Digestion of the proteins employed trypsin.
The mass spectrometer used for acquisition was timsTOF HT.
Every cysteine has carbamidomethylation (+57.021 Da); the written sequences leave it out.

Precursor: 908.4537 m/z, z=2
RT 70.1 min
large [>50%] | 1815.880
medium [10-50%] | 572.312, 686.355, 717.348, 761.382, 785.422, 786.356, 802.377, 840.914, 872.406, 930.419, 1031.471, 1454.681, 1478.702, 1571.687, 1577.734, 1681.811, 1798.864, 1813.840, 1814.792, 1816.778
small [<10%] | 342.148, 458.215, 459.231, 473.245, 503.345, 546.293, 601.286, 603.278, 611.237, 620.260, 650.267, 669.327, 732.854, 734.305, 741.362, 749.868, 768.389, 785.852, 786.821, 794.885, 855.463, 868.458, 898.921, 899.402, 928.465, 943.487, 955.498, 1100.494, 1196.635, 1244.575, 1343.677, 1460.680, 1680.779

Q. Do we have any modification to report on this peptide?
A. None.

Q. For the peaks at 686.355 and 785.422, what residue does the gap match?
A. The gap is 99.067, which matches valine (V), residue mass 99.068.

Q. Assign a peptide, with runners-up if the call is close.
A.
1) IDMLVNVTGANSPEEAR [firm, 99%]

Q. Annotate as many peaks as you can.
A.
1815.880  precursor
1031.471  y10
785.422  b7
686.355  b6
572.312  b5
930.419  y9
802.377  y7
473.245  b4
868.458  b8-H2O
943.487  b9
1244.575  y12
669.327  b6-NH3
342.148  b3-H2O
768.389  b7-NH3
1343.677  y13
601.286  y5

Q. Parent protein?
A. Internal (Core) protein (A0A6M4B765, Pseudomonas phage), residues 814 to 830.

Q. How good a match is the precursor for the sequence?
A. Error +5.3 ppm vs. calculated m/z 908.4489.

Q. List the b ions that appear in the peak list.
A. b4, b5, b6, b7 and b9.

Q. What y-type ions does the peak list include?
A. y5, y7, y9, y10, y12 and y13.